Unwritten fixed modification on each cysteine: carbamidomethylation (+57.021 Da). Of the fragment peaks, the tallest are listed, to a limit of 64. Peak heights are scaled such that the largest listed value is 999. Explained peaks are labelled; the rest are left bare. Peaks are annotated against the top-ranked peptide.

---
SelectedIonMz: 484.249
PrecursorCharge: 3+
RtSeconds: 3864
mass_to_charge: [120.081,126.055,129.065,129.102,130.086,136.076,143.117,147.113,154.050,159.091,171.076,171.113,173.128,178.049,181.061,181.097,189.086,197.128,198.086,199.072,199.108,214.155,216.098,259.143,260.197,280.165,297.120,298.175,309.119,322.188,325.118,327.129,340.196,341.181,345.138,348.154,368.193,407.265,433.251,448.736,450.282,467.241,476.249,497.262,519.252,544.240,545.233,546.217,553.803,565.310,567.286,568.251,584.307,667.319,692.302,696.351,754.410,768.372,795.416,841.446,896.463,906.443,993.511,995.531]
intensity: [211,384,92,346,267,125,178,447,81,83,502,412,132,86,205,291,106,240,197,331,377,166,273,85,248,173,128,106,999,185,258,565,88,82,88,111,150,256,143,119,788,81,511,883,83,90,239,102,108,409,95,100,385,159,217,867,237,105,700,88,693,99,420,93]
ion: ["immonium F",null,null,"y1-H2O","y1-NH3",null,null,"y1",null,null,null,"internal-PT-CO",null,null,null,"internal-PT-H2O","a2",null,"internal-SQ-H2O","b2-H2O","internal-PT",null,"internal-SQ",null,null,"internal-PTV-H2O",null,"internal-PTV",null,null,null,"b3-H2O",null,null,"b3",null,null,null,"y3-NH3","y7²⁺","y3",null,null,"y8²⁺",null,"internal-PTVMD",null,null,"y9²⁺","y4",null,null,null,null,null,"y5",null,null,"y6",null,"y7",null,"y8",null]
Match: ESQLPTVMDFRK
Estimated probability: 0.99
Mods: none
Calculated mass: 1449.7286 Da
Explained intensity: 56%
Bonds covered: 8 of 11
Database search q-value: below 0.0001
Protein: Apolipoprotein B-100 (APOB, P04114)
Neutral mass: 1449.725 Da
Residues the ladder does not order: E1-Q3, F10-R11

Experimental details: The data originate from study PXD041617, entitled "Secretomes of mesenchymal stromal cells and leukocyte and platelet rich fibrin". This sample is of Homo sapiens origin. Conditions of this sample: material: L-PRF conditioned medium; extract: conditioned medium, 3 kDa ultrafiltration. Protease used: trypsin. Acquisition details: instrument LTQ Orbitrap Elite, fragmentation HCD.